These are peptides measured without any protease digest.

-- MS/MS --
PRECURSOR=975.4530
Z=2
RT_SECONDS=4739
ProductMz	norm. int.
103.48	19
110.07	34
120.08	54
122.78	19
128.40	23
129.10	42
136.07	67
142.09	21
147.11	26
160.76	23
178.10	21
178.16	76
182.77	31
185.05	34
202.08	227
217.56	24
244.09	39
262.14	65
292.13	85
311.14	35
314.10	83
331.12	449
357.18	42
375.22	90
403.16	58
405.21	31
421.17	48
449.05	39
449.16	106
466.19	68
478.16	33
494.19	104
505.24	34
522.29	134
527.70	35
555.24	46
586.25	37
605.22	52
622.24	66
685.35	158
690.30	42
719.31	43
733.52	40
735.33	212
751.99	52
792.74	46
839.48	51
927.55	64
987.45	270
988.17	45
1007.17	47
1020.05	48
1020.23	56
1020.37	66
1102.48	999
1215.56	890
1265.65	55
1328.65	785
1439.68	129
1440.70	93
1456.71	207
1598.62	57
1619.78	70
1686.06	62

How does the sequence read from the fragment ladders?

Neutral mass 1948.891 Da (precursor m/z 975.4530, 2+).

Here is the y series, read from the C-terminus and starting from water plus a proton (19.018):
y1 147.11: +128.09 = K
y2 262.14: +115.03 = D
y3 375.22: +113.08 = L/I
y4 522.29: +147.07 = F
y5 685.35: +163.06 = Y
y ion 987.45: +302.10 = a gap (residues unknown)
y ion 1102.48: +115.03 = D
y ion 1215.56: +113.08 = L/I
y ion 1328.65: +113.09 = L/I
y ion 1456.71: +128.06 = Q
y ion 1619.78: +163.07 = Y
Delta mass, final y ion to intact peptide (MH+): 330.12 = a gap (residues unknown)

b ions in order from the N-terminus, measured from a proton (1.007):
b2 202.08: +201.07 = a gap consistent with N + S
b3 331.12: +129.04 = E
b4 494.19: +163.07 = Y
b5 622.24: +128.05 = Q
b6 735.33: +113.09 = L/I

These steps get as far as [gap 201.07]EYQLLD[gap 302.10]YFLDK, leaving the gaps open. L stands for leucine or isoleucine, which have the same mass.

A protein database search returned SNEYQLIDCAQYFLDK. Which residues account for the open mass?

The gap of 201.07 is SN, calculated 201.075.
The gap of 302.10 is CAQ, calculated 302.105.
Whole peptide: calculated 1948.888 Da, measured 1948.891.

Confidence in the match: confident, 99%
Matched peaks: 1102.48 = y9; 1215.56 = y10; 1328.65 = y11; 331.12 = b3; 987.45 = y8; 202.08 = b2; 735.33 = b6; 1456.71 = y12; 685.35 = y5; 522.29 = y4; 1439.68 = y12-NH3; 494.19 = b4; 375.22 = y3; 292.13 = int YQ; 314.10 = b3-NH3; 1619.78 = y13; 466.19 = a4; 136.07 = imm Y; 622.24 = b5; 262.14 = y2; 403.16 = int IDCA; 120.08 = imm F; 605.22 = b5-NH3; 421.17 = int EYQ; 129.10 = y1-H2O; 244.09 = int NE; 311.14 = int YF; 185.05 = b2-NH3; 405.21 = int YQL; 147.11 = y1